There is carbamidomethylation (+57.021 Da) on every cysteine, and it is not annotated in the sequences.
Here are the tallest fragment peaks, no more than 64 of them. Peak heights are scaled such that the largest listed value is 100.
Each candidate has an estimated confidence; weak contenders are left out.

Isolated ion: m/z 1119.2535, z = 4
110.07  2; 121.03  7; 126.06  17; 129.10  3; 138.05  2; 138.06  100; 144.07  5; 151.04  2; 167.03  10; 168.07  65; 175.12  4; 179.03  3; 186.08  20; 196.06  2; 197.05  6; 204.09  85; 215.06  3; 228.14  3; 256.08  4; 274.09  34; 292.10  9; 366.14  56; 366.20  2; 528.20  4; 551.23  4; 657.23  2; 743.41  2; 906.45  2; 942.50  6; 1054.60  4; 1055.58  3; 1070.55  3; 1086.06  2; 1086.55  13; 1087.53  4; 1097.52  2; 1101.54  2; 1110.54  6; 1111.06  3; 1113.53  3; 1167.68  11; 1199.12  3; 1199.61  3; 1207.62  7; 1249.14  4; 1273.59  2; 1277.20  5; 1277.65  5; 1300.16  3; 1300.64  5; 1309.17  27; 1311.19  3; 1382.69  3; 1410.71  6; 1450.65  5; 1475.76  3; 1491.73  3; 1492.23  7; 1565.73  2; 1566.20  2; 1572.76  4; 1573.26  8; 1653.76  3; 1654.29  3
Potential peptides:
#1 KIESINQQLLPLGNISDNM[Oxidation]DR plus an N-glycan near 2060 Da; its composition is open: good, 90%
Measured neutral mass: 4472.985 Da
Assigned peaks: 138.06 is oxonium HexNAc fragment | 144.07 is oxonium HexNAc fragment | 168.07 is oxonium HexNAc-2H2O | 175.12 is y(1) | 186.08 is oxonium HexNAc-H2O | 204.09 is oxonium HexNAc | 228.14 is internal IN | 274.09 is oxonium NeuAc-H2O | 292.10 is oxonium NeuAc | 366.14 is oxonium HexHexNAc | 528.20 is oxonium Hex2HexNAc | 551.23 is y(4) | 657.23 is oxonium HexHexNAcNeuAc | 1054.60 is b(9) | 1167.68 is b(10) | 1207.62 is Y0^2 | 1309.17 is Y1^2 | 1410.71 is Y2^2 | 1491.73 is Y3^2 | 1492.23 is Y3^2 13C | 1572.76 is Y4^2 | 1573.26 is Y4^2 13C | 1653.76 is Y5^2

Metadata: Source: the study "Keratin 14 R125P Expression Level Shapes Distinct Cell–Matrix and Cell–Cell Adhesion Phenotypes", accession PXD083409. Sample: Homo sapiens. The sample: material: integrin adhesion complexes from keratinocytes; time: 72 h culture; extract: DTBP-crosslinked integrin adhesion complex isolation, in-gel trypsin digestion. Protease used: trypsin. Instrument: Q Exactive HF.